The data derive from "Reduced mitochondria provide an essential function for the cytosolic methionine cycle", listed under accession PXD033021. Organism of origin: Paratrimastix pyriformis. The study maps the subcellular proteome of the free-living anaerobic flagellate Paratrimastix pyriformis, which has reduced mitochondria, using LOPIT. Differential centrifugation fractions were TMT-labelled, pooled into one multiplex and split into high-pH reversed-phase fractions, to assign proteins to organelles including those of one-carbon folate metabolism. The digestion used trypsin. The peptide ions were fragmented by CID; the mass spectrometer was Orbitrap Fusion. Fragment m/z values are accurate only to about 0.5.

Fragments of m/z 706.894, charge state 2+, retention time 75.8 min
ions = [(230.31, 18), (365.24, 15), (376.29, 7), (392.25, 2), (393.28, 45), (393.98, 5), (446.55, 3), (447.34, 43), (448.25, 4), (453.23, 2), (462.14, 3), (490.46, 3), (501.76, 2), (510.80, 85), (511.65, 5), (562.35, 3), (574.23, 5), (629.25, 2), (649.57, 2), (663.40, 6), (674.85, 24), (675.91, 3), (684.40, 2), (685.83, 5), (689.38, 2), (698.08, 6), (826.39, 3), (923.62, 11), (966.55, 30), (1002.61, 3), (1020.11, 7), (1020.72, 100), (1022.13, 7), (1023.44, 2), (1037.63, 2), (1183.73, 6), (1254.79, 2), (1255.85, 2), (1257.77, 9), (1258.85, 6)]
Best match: (+229.16)-YPPYTDAK(+229.16), probability 0.99
Mods: a TMT 6/10/11-plex tag on the N-terminus and a TMT 6/10/11-plex tag on K8
Elemental formula: C61[13C]8H103N11[15N]2O18
Calculated mass: 1411.7753 Da
Share of listed intensity explained: 75%
Backbone bonds with an ion: 7 of 7
Taxon: Paratrimastix pyriformis
Measured neutral mass: 1411.773 Da
Stretches of unproven order: none
Peak annotations: a1 = 365.24; y1 = 376.29; b1 = 393.28; y2 = 447.34; y2 isotope = 448.25; b2 = 490.46; y7 2+ = 510.80; y3 = 562.35; y4 = 663.40; parent-H2O 2+ = 698.08; y5 = 826.39; y6 = 923.62; b6 = 966.55; y7-H2O = 1002.61; y7 = 1020.72; b7 = 1037.63